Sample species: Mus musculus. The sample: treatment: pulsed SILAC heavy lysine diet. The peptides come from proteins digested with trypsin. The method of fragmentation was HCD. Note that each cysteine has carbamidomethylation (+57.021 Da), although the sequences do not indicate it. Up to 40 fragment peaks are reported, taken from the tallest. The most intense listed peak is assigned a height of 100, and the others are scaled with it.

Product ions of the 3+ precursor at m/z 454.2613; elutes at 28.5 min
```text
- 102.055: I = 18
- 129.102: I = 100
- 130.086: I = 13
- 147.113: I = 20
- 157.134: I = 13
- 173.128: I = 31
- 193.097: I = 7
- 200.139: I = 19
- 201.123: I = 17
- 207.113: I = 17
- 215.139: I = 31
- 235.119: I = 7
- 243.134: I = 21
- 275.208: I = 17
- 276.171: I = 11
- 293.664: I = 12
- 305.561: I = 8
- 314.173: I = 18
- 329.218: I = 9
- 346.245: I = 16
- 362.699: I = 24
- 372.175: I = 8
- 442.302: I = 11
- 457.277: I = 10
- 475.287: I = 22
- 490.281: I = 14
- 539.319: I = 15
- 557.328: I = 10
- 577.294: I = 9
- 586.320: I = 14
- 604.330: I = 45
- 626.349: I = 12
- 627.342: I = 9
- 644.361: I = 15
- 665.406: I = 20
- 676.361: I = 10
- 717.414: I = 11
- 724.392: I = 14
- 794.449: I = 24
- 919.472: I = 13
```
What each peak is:
ion	m/z
y1 +K	147.113
y2 +K	275.208
y3 +A	346.245
y4 +E	475.287
y5 +E	604.330
y6 +L	717.414
y8 +N[+0.9840]S	919.472
b3 +KSL	329.218
b4 +L	442.302
b5 +N[+0.9840]	557.328
b6 +S	644.361
y1-H2O	129.102
y1-NH3	130.086
y4-H2O	457.277
y5-H2O	586.320
y5-H2O++	293.664
b5-H2O	539.319
b6-H2O	626.349
b6-NH3++	314.173
SL-CO internal	173.128
AK internal	200.139
SL internal	201.123
LE-CO internal	215.139
LE internal	243.134
LEE internal	372.175
imm. E	102.055
ID: KSLLN[+0.9840]SLEEAKK
Confidence: firm
Lower-ranked matches: n/a
Backbone bonds with an ion: 9 of 11